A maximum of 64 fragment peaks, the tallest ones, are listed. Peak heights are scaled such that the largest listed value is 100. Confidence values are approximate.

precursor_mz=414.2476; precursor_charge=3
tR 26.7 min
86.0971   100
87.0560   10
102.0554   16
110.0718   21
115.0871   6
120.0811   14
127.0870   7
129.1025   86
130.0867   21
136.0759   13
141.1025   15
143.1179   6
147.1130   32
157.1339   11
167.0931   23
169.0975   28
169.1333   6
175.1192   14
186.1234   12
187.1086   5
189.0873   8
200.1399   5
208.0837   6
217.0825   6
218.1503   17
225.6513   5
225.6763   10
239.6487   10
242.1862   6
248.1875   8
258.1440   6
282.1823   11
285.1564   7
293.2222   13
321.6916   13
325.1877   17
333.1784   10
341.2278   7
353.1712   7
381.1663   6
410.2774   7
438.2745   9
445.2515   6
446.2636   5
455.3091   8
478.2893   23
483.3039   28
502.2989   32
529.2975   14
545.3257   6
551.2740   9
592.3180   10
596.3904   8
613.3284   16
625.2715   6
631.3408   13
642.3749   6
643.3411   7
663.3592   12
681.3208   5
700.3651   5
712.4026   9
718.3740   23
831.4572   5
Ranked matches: {"LKPALSEGNLAK": "confident"}
Modified residues: none
Chemical formula: C55H97N15O17
Precursor error: +1.8 ppm
Matched intensity: 46%
Residues the ladder does not order: L1-K2, P3-A4, G8-L10
Assigned peaks:
imm L/I 86.10
y1-H2O 129.10
y1 147.11
y5 502.30
y7 718.37
y1-NH3 130.09
y2 218.15
y6-H2O 613.33
imm E 102.06
y6 631.34
internal-PAL 282.18
imm N 87.06
internal-GNL 285.16
b4 410.28
b2 242.19
y2-H2O 200.14
y7-H2O 700.37
y8 831.46
Likely interfering peptide: GRVVAINPVGEK/3 at m/z 413.58, with y3 333.18, b5 483.30, y5 529.30, b6 596.39, y6 643.34

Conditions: The sample originates from Burkholderia sp. H5.7(2011). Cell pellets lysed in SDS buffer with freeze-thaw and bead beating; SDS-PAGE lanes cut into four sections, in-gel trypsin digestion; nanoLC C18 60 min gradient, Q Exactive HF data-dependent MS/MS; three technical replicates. The sample: strain: SRS-46; genome: SAMN08567954; material: cells; treatment: uranyl nitrate; dose: 1000 µM uranium; time: 1 day; medium: 4 M medium with 0.04% yeast extract. The protein sample was treated with trypsin for digestion.